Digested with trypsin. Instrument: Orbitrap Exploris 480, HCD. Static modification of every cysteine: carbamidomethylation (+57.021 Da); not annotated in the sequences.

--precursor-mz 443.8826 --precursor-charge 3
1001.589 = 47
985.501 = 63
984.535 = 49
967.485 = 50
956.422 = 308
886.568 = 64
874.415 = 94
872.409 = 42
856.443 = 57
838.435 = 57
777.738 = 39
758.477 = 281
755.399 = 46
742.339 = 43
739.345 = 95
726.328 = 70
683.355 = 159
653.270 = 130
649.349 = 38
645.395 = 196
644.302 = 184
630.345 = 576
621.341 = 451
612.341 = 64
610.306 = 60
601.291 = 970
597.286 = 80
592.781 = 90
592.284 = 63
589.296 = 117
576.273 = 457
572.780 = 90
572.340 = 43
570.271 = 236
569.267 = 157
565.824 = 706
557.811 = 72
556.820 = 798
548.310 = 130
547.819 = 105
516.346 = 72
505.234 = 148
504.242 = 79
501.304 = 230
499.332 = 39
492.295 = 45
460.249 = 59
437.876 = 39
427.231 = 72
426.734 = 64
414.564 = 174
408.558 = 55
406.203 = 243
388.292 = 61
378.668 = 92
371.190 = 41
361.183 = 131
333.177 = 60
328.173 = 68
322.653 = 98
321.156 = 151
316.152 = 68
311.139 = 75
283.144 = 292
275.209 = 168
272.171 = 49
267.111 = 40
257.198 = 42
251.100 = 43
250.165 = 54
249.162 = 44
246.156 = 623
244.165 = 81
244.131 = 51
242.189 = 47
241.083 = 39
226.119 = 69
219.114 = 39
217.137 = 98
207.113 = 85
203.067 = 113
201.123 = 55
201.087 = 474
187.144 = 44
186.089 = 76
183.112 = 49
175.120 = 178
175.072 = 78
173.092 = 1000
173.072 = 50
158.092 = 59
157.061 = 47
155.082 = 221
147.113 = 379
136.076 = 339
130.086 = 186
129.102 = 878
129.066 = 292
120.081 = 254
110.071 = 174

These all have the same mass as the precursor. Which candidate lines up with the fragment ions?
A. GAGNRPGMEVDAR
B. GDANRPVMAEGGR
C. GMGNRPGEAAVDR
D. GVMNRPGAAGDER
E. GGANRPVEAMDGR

Answer: A
How many b and y ions does each candidate match? 11 for A, 1 for B, 2 for C, 2 for D and 4 for E.

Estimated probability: 99%
What each peak is: 601.291 y11^2 | 246.156 y2 | 129.066 b2 | 175.120 y1 | 361.183 y3 | 589.296 y5 | 874.415 y8 | 572.780 y10^2 | 592.781 y11-17^2 | 186.089 b3 | 610.306 b7 | 158.092 a3 | 460.249 y4 | 437.876 precursor-18^3
Probably mixed in: AEEDKLEQIKK (3+, m/z 444.25): 147.113 y1 | 201.087 b2 | 275.209 y2 | 388.292 y3 | 645.395 y5 | 758.477 y6 | 886.568 y7